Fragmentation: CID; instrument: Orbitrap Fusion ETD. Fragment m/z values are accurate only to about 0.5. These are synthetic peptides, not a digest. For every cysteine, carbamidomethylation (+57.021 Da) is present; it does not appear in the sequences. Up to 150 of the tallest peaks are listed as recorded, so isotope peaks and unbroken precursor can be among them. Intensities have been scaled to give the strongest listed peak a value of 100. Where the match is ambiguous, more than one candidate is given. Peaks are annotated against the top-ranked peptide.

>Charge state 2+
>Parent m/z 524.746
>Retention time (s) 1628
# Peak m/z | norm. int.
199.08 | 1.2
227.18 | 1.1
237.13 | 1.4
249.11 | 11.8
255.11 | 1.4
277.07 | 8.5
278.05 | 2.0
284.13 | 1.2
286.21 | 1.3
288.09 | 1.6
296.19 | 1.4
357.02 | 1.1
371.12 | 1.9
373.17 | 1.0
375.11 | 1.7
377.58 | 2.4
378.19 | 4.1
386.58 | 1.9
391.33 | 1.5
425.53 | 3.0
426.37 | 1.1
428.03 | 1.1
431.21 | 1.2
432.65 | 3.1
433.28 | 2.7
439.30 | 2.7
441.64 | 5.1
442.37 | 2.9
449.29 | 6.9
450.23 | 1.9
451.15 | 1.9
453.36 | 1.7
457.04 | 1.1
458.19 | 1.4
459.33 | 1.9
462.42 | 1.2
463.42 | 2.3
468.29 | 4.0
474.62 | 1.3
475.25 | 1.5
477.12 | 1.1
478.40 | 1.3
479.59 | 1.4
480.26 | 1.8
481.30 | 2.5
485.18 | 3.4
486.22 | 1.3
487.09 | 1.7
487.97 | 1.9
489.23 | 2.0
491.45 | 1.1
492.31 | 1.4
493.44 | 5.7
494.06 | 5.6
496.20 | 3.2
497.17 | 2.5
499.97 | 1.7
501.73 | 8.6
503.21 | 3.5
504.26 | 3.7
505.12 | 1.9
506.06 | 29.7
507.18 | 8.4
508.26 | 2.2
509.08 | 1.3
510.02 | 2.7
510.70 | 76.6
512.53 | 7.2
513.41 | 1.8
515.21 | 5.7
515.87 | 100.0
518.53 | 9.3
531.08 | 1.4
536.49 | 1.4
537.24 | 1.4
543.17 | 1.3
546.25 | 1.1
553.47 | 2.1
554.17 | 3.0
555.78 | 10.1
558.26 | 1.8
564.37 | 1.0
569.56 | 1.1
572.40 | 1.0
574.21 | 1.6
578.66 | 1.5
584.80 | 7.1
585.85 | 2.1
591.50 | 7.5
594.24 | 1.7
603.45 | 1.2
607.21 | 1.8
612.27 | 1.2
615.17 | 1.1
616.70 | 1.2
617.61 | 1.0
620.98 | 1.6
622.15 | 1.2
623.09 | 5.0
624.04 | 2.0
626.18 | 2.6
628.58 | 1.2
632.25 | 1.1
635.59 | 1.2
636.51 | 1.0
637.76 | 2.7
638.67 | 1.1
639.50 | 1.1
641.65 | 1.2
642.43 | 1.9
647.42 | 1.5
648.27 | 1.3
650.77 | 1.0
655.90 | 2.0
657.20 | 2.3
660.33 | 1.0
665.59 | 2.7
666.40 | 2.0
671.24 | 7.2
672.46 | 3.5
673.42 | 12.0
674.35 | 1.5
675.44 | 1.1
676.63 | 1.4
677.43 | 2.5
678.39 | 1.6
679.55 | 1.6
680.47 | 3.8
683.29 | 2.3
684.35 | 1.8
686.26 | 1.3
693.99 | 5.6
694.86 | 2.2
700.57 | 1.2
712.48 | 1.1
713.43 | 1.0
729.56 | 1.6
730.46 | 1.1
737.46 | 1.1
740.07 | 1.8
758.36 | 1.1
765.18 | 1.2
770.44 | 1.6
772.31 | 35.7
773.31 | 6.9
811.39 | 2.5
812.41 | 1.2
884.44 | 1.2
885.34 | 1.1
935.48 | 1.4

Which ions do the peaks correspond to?
| m/z | ion |
|---|---|
| 485.18 | y5 |
| 671.24 | y6 +W |
| 772.31 | y7 +T |
| 277.07 | b2 +IY |
| 378.19 | b3 +T |
| 249.11 | a2 |
| 515.87 | precursor-18^2 |
| 486.22 | y5 isotope |
| 773.31 | y7 isotope |

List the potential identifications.
  IYTWNSAGH (good)

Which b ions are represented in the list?
b2 and b3.

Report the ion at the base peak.
Ion: precursor-18^2. m/z: 515.87. Corresponds to the whole peptide after loss of water.

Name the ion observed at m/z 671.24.
m/z 671.24, ion y6, the last 6 residues (WNSAGH), charge 1+.